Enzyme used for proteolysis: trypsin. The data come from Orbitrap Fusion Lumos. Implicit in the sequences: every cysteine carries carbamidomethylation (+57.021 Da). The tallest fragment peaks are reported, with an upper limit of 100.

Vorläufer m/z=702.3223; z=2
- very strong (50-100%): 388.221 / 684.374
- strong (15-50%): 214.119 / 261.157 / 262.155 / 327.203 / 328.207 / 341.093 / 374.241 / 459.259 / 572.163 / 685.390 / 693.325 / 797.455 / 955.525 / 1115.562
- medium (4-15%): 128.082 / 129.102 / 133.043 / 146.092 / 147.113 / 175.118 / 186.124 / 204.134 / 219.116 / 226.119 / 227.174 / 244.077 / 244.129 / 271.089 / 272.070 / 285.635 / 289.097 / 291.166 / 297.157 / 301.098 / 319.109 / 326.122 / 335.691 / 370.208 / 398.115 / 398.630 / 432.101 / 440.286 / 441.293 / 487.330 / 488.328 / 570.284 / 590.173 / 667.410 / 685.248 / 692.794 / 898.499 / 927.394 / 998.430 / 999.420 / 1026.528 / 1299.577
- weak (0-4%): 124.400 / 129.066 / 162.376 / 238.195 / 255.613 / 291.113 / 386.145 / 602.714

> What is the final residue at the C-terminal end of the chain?
Lysine, K.

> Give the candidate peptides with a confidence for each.
* QCCGTLPQAPSGK - 99%

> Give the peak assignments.
684.37 -> y7, 388.22 -> y4, 693.33 -> precursor-H2O 2+, 459.26 -> y5, 1115.56 -> y11, 955.53 -> y10, 797.46 -> y8, 289.10 -> b2, 186.12 -> y2-H2O, 998.43 -> b9-H2O, 297.16 -> PQA internal, 291.17 -> y3, 301.10 -> CGT-H2O internal, 590.17 -> b5-NH3, 432.10 -> b3-NH3, 204.13 -> y2, 927.39 -> b8-H2O, 226.12 -> PQ internal, 319.11 -> CGT internal, 129.10 -> y1-H2O, 272.07 -> b2-NH3, 133.04 -> C(cam) immonium, 898.50 -> y9, 999.42 -> b9-NH3, 370.21 -> y4-H2O, 147.11 -> y1, 271.09 -> b2-H2O, 570.28 -> y6-NH3

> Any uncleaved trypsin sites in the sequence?
There are none.

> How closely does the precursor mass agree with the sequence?
Against the calculated m/z of 702.3239, the error is -2.3 ppm.